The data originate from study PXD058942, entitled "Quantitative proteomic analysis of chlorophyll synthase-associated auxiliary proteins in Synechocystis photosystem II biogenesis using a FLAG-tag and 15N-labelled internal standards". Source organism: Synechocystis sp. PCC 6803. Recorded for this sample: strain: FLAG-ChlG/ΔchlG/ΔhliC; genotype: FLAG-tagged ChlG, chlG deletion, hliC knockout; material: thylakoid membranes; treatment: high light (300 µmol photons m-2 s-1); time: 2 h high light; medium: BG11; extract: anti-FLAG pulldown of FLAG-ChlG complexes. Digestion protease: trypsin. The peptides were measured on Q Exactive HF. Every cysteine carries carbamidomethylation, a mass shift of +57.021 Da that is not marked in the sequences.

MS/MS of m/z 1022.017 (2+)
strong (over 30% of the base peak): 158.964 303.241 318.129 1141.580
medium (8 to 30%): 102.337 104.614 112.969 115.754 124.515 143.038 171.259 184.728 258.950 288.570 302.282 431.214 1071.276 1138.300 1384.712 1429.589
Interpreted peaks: 1141.580 [y10], 1384.712 [y12 +DK], 318.129 [b3 +TSE], 431.214 [b4 +I]
Possible sequences:
1. TSEIVEDKPVEENLIGDR	0.60
2. other	0.40
Precursor neutral mass: 2042.019 Da